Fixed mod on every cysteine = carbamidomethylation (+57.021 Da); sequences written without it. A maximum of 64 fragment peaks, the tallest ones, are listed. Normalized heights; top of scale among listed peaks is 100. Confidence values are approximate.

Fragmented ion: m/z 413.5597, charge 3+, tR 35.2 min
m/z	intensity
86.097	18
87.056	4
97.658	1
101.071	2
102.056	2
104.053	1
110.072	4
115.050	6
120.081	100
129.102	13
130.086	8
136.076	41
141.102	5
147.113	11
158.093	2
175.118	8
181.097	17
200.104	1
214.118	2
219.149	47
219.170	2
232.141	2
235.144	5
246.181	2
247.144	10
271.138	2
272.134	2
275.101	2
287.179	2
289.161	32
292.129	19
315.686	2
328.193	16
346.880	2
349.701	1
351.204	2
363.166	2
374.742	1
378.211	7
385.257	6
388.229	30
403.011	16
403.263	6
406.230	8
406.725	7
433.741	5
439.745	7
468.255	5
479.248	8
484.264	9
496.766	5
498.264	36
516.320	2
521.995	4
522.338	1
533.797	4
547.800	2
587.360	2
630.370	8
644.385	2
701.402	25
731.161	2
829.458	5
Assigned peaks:
  87.056 int. GG-CO
  101.071 immonium Q
  115.050 int. GG
  120.081 immonium F
  136.076 immonium Y
  158.093 y(1)-NH3
  175.118 y(1)
  200.104 int. QA
  214.118 int. VGG
  219.149 a(2)
  232.141 y(2)
  247.144 b(2)
  272.134 y(3)-NH3
  289.161 y(3)
  292.129 int. YQ
  315.686 y(5)(2+)
  351.204 y(6)(2+)
  363.166 int. YQA
  388.229 y(4)
  406.725 y(7)-NH3(2+)
  496.766 y(8)(2+)
  630.370 y(5)
  701.402 y(6)
  829.458 y(7)
Likeliest peptide: FVYQAK[GG]VGGR, 99%
Mods: a diglycine remnant of ubiquitin on K6 | Calculated mass: 1237.6568 Da | Mass error: +0.4 ppm | Matched intensity: 60% | Cleavages seen: 8 of 9 | Protein: Double-stranded RNA-specific adenosine deaminase (Adar, Q99MU3) | Position in protein: 707-716 | Species: Mus musculus | Residues whose order the peaks leave open: F1-V2

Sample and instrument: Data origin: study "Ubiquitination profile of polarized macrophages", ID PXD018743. The sample was taken from Mus musculus. Sample details: material: macrophages; treatment: interleukin-4; extract: K-ε-GG ubiquitin remnant peptide enrichment. Proteins were proteolysed with trypsin. Mass spectrometer Q Exactive, fragmentation HCD.